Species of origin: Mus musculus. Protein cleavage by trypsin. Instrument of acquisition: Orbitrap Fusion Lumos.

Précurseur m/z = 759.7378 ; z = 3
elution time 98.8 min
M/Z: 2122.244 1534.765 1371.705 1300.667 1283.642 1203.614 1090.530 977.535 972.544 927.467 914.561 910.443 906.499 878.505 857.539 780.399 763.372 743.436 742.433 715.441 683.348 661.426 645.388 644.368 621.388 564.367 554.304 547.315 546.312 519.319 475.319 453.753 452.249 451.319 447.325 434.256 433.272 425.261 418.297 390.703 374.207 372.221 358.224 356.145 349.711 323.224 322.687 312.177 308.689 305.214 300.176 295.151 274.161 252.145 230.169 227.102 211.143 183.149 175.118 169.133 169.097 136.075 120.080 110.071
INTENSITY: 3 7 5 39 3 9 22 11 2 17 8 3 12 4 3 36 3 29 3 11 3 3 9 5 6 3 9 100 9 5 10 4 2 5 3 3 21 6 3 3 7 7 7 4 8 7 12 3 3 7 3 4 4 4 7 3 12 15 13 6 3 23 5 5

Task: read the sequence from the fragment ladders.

In neutral form, the 3+ precursor at m/z 759.7378 has a mass of 2276.192 Da.

The y-ion series, read from the C-terminus, with a start of 19.018 (water plus a proton):
y1 175.118: +156.100 = R
y2 312.177: +137.059 = H
y3 425.261: +113.084 = L/I
y4 554.304: +129.043 = E
y5 683.348: +129.044 = E
y6 780.399: +97.051 = P
y7 927.467: +147.068 = F
y8 1090.530: +163.063 = Y
y9 1203.614: +113.084 = L/I
y10 1300.667: +97.053 = P
y11 1371.705: +71.038 = A
y12 1534.765: +163.060 = Y
Spacing between the final y ion and MH+: 742.43 = a stretch that the mass alone does not identify

Stepping through the b ions from the N-terminus, beginning from a proton (1.007):
b1 433.272: +432.265 = Q with the terminal +304.21
b2 547.315: +114.043 = N
b3 644.368: +97.053 = P
b4 743.436: +99.068 = V
b5 906.499: +163.063 = Y
b6 977.535: +71.036 = A

Match = [TMTpro]-QNPVYAPLYFPEELHR, mass (calc.) = 2276.191 Da. Note that the steps do not separate L from I.

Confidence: secure, 99%
Marked peaks: 110.07 immonium H | 120.08 immonium F | 136.08 immonium Y | 169.10 internal AP | 175.12 y1 | 183.15 internal PL-CO | 211.14 internal PL | 227.10 internal PE | 295.15 y2-NH3 | 305.21 cleaved tag | 312.18 y2 | 356.15 internal PEE | 374.21 internal PLY | 390.70 y6^2 | 425.26 y3 | 433.27 b1 | 519.32 a2 | 547.32 b2 | 554.30 y4 | 644.37 b3 | 683.35 y5 | 715.44 a4 | 743.44 b4 | 763.37 y6-NH3 | 780.40 y6 | 878.51 a5 | 906.50 b5 | 910.44 y7-NH3 | 927.47 y7 | 977.54 b6 | 1090.53 y8 | 1203.61 y9 | 1283.64 y10-NH3 | 1300.67 y10 | 1371.71 y11 | 1534.77 y12